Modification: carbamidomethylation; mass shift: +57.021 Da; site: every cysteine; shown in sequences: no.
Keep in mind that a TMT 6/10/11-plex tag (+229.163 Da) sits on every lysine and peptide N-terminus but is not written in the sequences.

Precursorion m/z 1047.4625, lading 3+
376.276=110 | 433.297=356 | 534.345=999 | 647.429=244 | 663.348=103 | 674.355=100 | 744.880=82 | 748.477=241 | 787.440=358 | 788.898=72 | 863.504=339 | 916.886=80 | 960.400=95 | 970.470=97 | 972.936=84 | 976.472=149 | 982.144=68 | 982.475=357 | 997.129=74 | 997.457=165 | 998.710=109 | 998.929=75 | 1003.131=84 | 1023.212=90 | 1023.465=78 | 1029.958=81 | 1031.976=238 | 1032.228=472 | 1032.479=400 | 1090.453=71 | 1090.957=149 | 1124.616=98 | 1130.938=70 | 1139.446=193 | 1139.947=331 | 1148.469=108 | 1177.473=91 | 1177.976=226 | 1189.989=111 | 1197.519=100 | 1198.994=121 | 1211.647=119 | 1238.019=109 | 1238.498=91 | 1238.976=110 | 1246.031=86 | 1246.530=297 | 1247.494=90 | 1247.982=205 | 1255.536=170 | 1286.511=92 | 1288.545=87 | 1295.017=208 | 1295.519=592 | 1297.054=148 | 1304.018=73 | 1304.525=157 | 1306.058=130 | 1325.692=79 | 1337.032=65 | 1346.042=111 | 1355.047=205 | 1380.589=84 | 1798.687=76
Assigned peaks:
m/z 376.276: y1
m/z 433.297: y2
m/z 534.345: y3
m/z 647.429: y4
m/z 748.477: y5
m/z 863.504: y6
m/z 1124.616: y8
m/z 1211.647: y9
m/z 1325.692: y10
m/z 663.348: y10++
m/z 744.880: y11++
m/z 1177.473: y18++
m/z 674.355: b4
m/z 787.440: b5
m/z 1197.519: b8
m/z 1380.589: b10-H3PO4
m/z 1177.976: y18++ 13C
Proposed peptide: ISEDIS[+79.9663]ENS[+79.9663]NSSYNSNFDTITGK 60%; ISEDIS[+79.9663]ENSNS[+79.9663]SYNSNFDTITGK 15%; ISEDIS[+79.9663]ENSNSS[+79.9663]YNSNFDTITGK 15%
Same sequence; the site is what is uncertain.
Protein match: Sphingomyelin phosphodiesterase (PF3D7_1238600, Q8I537) | Measured neutral mass: 3139.366 Da

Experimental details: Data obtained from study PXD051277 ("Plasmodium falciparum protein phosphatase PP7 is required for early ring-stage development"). Organism: Plasmodium falciparum 3D7. Sample details: strain: 3D7 DiCre PP7-HA:loxP; material: schizonts (saponin-lysed parasite pellet); medium: RPMI 1640 with Albumax II in human erythrocytes; extract: SMOAC phosphopeptide enrichment, basic reversed-phase fractionation; tmt channels: vehicle (DMSO) vs rapamycin-induced PP7 disruption, 5 each; fraction: fraction 4. Digestion of the proteins employed trypsin. Spectra were acquired by CID fragmentation; the instrument was Orbitrap Eclipse.